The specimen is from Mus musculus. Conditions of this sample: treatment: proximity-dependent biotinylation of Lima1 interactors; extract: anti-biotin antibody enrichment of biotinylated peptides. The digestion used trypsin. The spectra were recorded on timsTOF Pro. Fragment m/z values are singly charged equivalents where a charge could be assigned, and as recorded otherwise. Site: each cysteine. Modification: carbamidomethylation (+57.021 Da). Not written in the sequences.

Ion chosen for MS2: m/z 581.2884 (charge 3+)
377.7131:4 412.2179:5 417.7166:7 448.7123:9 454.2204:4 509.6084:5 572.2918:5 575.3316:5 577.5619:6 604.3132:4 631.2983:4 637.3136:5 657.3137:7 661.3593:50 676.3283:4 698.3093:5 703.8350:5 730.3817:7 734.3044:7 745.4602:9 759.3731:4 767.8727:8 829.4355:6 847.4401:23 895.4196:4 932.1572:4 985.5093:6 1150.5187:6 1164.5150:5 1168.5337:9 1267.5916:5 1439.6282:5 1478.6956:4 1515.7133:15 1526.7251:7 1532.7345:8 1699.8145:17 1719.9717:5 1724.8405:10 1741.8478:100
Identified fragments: 661.3593 is y(7); 847.4401 is y(8) +W; 895.4196 is b(7); 1168.5337 is b(9) +WS; 1267.5916 is b(10) +V; 829.4355 is y(8)-18; 657.3137 is b(5)-18; 1150.5187 is b(9)-18; 1478.6956 is b(13)-18; 1741.8478 is prec
Candidates:
- QVFNWT[Dehydrated]HWSVGTAAR | very low, 35%
- something else | medium, 65%
Measured neutral mass: 1740.843 Da